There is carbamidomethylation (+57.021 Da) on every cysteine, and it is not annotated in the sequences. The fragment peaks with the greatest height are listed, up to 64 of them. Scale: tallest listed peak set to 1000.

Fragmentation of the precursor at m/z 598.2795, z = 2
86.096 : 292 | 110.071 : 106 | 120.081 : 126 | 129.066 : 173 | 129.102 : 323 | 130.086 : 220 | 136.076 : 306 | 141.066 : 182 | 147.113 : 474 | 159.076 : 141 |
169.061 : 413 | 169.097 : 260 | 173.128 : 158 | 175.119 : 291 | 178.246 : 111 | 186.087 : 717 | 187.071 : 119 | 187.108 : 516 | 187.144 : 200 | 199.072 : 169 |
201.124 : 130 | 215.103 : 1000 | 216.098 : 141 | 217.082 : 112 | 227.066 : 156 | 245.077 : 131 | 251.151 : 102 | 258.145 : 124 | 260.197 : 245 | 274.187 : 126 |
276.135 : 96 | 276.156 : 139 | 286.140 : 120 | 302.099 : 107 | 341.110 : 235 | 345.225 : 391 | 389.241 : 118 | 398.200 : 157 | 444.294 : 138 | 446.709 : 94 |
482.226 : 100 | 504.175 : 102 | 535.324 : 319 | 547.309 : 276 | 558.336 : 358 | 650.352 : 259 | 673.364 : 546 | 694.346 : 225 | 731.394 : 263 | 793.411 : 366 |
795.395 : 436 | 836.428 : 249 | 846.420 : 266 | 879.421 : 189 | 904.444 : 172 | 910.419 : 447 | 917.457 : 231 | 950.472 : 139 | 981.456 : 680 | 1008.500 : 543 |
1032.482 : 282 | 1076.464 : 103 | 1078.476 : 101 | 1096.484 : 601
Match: VDADTM[+15.9949]SAIEK [99%]
Mods: oxidation on M6 | Formula: C48H82N12O21S | Monoisotopic mass: 1194.5438 Da | Precursor error: +0.5 ppm | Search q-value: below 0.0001 | Neutral mass: 1194.544 Da
Identified fragments: b2 at 215.103, y9 at 981.456, y10 at 1096.484, a2 at 187.108, y1 at 147.113, y8 at 910.419, y7 at 795.395, y1-H2O at 129.102, immonium L/I at 86.096, y10-CH4SO at 1032.482, y5 at 547.309, y8-CH4SO at 846.420, y7-CH4SO at 731.394, y9-CH4SO at 917.457, y6 at 694.346, y1-NH3 at 130.086, y7(2+) at 398.200, y2 at 276.156, a3 at 258.145, b3 at 286.140, y3 at 389.241, int. DAD at 302.099, y10-H2O at 1078.476, y9-H2O(2+) at 482.226, y8-H2O(2+) at 446.709

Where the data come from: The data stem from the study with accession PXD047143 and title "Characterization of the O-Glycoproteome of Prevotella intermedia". The specimen is from Prevotella intermedia ATCC 25611 = DSM 20706. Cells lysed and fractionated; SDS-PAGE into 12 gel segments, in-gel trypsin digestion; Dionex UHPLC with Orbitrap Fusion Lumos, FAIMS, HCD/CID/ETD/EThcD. Digested with trypsin. What were the spectra measured on? Orbitrap Fusion Lumos.